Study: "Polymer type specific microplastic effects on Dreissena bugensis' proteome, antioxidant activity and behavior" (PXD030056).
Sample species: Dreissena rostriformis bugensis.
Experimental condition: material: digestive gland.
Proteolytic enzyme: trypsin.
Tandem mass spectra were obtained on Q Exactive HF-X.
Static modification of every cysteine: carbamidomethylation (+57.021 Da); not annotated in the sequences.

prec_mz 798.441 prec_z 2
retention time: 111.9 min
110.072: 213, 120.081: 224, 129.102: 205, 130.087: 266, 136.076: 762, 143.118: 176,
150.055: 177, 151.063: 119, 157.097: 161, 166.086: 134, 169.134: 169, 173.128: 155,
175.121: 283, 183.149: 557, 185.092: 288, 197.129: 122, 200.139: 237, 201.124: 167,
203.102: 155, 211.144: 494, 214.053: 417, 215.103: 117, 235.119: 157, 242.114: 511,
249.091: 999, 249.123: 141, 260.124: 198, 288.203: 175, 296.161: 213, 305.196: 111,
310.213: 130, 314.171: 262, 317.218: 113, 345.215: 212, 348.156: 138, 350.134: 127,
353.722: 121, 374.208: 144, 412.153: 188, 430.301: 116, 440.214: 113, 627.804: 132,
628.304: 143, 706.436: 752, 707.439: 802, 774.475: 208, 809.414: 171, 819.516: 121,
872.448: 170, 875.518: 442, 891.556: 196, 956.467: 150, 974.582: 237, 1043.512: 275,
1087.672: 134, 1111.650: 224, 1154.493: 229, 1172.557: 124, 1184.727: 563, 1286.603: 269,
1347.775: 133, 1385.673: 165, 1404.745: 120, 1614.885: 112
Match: TM[Oxidation]YPIVTGTSVLGLK
Probability correct: 99%
Mods: oxidation on M2 | Bond coverage: 8 of 14 | Measured neutral mass: 1594.867 Da | Order taken from the database: T1-M2, G8-V11, G13-K15
Fragment assignments:
b2: 249.091
imm Y: 136.076
y12: 1184.727
int TGT-H2O: 242.114
y9: 875.518
b2-CH4SO: 185.092
y1-NH3: 130.087
y10: 974.582
y8: 774.475
y1-H2O: 129.102
int TGT: 260.124
b3: 412.153
int YPI: 374.208
b3-CH4SO: 348.156
y11: 1087.672
y13: 1347.775
int PIV: 310.213
y4: 430.301
y3: 317.218